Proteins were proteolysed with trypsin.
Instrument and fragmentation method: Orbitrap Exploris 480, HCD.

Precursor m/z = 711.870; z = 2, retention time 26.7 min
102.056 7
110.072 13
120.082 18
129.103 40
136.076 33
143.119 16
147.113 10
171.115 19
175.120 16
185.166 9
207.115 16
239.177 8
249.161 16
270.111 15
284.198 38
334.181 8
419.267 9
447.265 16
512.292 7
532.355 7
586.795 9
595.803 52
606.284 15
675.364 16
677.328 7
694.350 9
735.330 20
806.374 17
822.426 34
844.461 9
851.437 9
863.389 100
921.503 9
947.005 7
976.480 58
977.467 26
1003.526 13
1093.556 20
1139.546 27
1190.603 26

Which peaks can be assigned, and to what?
y1 175.120; y5 606.284; y6 735.330; y7 806.374; y8 863.389; y9 976.480; y10 1139.546; b2 171.115; b3 284.198; b4 447.265; a2 143.119; a4 419.267; int. YLG 334.181; immonium E 102.056; immonium Y 136.076

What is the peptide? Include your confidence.
- GLLYLGAESTENR: near certain, 99%